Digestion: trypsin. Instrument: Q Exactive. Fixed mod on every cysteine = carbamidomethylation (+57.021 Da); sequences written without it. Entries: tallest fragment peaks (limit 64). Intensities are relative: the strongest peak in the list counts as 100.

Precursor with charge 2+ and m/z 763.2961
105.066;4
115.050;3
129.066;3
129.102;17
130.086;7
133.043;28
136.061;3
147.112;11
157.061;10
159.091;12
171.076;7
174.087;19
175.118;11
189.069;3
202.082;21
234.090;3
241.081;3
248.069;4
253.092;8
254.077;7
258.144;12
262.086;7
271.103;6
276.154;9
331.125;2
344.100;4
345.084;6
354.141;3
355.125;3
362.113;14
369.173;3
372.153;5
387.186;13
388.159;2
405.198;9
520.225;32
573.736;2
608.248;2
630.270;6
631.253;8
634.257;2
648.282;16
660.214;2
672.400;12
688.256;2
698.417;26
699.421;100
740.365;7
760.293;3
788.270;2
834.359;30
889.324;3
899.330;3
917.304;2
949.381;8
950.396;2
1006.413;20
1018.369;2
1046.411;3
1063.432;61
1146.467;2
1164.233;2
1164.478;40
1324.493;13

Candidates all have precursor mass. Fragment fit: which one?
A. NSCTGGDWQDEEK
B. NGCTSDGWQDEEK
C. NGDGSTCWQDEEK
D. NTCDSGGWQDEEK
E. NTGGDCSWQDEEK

Selected: A, NSCTGGDWQDEEK.

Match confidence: 99%
Annotated peaks:
  1063.432 y9
  1164.478 y10
  520.225 y4
  834.359 y6
  133.043 Imm-C(cam)
  202.082 b2
  1006.413 y8
  174.087 a2
  129.102 y1-H2O
  648.282 y5
  362.113 b3
  387.186 y3-H2O
  1324.493 y11
  258.144 y2-H2O
  159.091 Imm-W
  147.112 y1
  276.154 y2
  405.198 y3
  631.253 y5-NH3
  949.381 y7
  130.086 y1-NH3
  262.086 internal-CT
  345.084 b3-NH3
  630.270 y5-H2O
  344.100 b3-H2O
  248.069 internal-SC
  115.050 internal-GG
  234.090 internal-CT-CO
  1046.411 y9-NH3
  573.736 y10-H2O++
  331.125 internal-TGGD
  1146.467 y10-H2O